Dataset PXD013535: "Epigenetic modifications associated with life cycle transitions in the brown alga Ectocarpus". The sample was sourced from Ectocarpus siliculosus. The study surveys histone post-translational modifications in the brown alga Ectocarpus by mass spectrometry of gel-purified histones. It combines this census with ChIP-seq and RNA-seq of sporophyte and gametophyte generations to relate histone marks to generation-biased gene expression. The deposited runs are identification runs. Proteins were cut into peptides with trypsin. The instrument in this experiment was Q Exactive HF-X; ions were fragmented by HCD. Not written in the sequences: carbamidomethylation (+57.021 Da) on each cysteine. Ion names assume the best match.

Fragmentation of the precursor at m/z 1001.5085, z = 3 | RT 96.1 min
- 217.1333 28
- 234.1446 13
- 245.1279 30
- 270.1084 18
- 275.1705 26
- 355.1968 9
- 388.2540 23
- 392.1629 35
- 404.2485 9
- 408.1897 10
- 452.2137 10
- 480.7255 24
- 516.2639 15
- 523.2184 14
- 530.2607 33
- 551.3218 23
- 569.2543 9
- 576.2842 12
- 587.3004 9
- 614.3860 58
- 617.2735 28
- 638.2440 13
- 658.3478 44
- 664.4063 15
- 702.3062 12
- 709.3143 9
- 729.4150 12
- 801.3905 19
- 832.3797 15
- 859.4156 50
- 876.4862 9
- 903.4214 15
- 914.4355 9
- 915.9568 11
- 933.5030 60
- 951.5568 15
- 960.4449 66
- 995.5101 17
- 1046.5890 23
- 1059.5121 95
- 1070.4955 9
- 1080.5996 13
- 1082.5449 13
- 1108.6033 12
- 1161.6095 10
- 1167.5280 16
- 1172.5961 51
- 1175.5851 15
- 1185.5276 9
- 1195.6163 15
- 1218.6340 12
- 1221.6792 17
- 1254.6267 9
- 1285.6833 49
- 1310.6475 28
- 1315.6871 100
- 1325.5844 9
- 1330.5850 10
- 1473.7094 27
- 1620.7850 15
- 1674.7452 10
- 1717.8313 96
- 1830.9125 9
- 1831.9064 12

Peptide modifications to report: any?
Yes, as follows: oxidation on M2.

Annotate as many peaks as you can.
y3 +AGK 275.1705, y4 +L 388.2540, y5 +Y 551.3218, y6 +L 664.4063, y9 +SSL 951.5568, y10 +E 1080.5996, y11 +D 1195.6163, y12 +D 1310.6475, y13 +Y 1473.7094, y14 +F 1620.7850, y15 +P 1717.8313, y15++ 859.4156, y16 +L 1830.9125, y16++ 915.9568, b7 832.3797, b8 +A 903.4214, b8++ 452.2137, b9 +G 960.4449, b9++ 480.7255, b10 +V 1059.5121, b10++ 530.2607, b11 +I 1172.5961, b12 +L 1285.6833, b11-CH4SO 1108.6033, b12-CH4SO 1221.6792, p-H2O+++ 995.5101, int. PF-CO 217.1333, int. PF 245.1279, int. PFY 408.1897, int. PFYD 523.2184, int. PFYDD 638.2440, y16 iso1 1831.9064

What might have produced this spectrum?
KM[+15.9949]EIDQAAGVILPFYDDESSLLYLAGK (almost certain, 99%)

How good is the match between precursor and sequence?
Referenced to the computed m/z of 1001.5071, the error is +1.4 ppm.

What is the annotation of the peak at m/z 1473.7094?
It is y13 at m/z 1473.7094: the last 13 residues (YDDESSLLYLAGK), charge 1+.

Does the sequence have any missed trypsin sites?
1: after K1.

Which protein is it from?
Coronin (Esi_0099_0034, D8LU94), residues 258 to 284.